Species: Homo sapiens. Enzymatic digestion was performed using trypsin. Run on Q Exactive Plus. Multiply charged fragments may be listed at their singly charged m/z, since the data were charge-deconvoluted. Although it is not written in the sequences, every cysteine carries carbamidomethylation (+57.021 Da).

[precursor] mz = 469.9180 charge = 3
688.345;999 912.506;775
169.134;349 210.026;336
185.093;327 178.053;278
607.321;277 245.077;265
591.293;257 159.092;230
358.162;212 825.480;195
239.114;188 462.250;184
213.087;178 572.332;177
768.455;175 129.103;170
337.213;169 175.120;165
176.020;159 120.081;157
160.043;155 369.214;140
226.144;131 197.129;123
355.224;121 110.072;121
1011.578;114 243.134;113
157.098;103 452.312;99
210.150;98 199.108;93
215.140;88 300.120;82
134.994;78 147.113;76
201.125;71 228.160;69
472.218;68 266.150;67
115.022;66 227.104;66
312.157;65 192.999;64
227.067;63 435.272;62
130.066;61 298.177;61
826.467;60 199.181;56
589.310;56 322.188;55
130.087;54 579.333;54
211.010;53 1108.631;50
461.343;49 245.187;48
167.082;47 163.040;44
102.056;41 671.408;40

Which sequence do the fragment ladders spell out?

The precursor at m/z 469.9180, charge 3+, has a neutral mass of 1406.732 Da.

Here is the y series, read from the C-terminus and starting from water plus a proton (19.018):
y1 175.120: +156.102 = R
y2 322.188: +147.068 = F
y3 435.272: +113.084 = L/I
y4 572.332: +137.060 = H
y5 671.408: +99.076 = V
y6 768.455: +97.047 = P
y7 825.480: +57.025 = G
y8 912.506: +87.026 = S
y9 1011.578: +99.072 = V
y10 1108.631: +97.053 = P
MH+ minus the last y ion: 299.11 = a stretch that the mass alone does not identify

b ladder (N-terminus first), start = proton (1.007):
b2 213.087: +212.080 = tentatively D + P, order unknown
b3 300.120: +87.033 = S

From these steps alone: <gap 212.080>SPVSGPVHLFR. Mass does not tell L from I, so L stands for either.

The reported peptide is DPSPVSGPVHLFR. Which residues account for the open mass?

- DP: calculated 212.080, observed 212.080
Whole peptide: calculated 1406.731 Da, measured 1406.732.

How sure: 0.99
Annotated peaks: y8 912.506, a2 185.093, y7 825.480, b2 213.087, y4 572.332, y6 768.455, y1 175.120, Imm-F 120.081, Imm-H 110.072, y9 1011.578, b3 300.120, y3 435.272, y2 322.188, y10 1108.631, y5 671.408